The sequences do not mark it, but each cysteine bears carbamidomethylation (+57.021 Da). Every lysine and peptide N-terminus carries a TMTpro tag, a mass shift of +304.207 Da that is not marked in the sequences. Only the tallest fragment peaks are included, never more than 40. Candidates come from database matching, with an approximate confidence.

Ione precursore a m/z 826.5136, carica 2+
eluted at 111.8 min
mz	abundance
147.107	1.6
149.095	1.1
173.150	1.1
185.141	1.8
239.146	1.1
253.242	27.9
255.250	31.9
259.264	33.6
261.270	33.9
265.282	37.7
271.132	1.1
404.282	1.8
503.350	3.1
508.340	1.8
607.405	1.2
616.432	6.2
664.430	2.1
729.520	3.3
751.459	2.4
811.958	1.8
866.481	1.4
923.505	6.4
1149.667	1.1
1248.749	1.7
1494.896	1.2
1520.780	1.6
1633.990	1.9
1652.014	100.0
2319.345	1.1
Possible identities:
- VVLIGDSGVGK: 90%
PTMs: only the fixed ones
Elemental formula: C62[13C]14H132N14[15N]4O21
Monoisotopic mass: 1651.0166 Da
Precursor mass error: -2.4 ppm
Matched intensity: 42%
Backbone bonds with an ion: 9 of 10
Peaks accounted for: 508.34 -> y2+, 607.41 -> y3+, 664.43 -> y4+, 751.46 -> y5+, 866.48 -> y6+, 923.51 -> y7+, 1149.67 -> y9+, 1248.75 -> y10+, 404.28 -> b1+, 503.35 -> b2+, 616.43 -> b3+, 729.52 -> b4+, 1652.01 -> precursor+

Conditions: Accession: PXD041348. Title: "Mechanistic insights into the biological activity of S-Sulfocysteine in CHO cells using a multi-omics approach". The sample is from Cricetulus griseus. Sample conditions: run type: fraction series; strain: CHO-K1 GS; material: cells; extract: tryptic peptides, high pH reversed-phase fraction; fraction: fraction 4. Protease used: trypsin. Measurements were performed with timsTOF Pro as the instrument.